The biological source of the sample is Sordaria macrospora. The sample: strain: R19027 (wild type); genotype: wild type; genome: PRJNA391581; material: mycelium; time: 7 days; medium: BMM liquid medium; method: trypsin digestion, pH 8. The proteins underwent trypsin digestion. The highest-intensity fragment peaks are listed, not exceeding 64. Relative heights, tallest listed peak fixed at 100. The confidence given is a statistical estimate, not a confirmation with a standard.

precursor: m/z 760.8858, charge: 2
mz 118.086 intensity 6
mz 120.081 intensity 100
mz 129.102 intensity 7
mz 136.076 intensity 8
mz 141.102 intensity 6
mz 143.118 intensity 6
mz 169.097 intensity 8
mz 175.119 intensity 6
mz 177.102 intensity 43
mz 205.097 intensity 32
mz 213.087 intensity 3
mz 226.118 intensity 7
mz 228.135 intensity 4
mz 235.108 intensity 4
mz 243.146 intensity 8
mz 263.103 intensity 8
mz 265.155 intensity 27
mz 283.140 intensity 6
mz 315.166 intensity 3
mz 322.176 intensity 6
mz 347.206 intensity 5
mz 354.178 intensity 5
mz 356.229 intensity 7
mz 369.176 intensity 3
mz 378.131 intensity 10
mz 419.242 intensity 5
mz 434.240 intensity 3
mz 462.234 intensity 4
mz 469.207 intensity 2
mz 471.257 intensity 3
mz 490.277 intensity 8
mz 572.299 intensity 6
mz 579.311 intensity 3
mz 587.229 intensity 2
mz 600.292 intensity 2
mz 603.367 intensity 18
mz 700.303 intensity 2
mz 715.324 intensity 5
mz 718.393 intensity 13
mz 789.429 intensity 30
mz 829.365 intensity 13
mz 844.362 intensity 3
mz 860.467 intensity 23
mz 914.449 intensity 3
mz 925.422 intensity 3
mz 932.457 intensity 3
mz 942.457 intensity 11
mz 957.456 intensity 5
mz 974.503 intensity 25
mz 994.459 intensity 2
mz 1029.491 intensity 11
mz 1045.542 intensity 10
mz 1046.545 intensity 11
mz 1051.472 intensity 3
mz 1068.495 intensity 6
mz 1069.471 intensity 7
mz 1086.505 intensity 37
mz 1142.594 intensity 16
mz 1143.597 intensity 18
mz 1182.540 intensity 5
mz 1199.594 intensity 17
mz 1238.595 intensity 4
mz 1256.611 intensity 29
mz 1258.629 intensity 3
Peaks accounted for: 118.086 [y1 +V], 265.155 [y2 +F], 322.176 [y3 +G], 579.311 [y6 +SGI], 243.146 [b2 +NK], 356.229 [b3 +L], 471.257 [b4 +D], 600.292 [b5 +E], 715.324 [b6 +D], 829.365 [b7 +N], 942.457 [b8 +L], 1029.491 [b9 +S], 1086.505 [b10 +G], 1199.594 [b11 +I], 1256.611 [b12 +G], 226.118 [b2-NH3], 925.422 [b8-NH3], 1068.495 [b10-H2O], 1069.471 [b10-NH3], 1238.595 [b12-H2O], 177.102 [internal GF-CO], 205.097 [internal GF], 228.135 [internal NL], 315.166 [internal NLS], 120.081 [F immonium]
Proposed sequence: NKLDEDNLSGIGFV 99%
Formula: C66H105N17O24; Calculated mass: 1519.7518 Da; Precursor mass error: +3.4 ppm; Intensity explained: 56%; Cleavages seen: 12 of 13; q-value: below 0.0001; Measured neutral mass: 1519.757 Da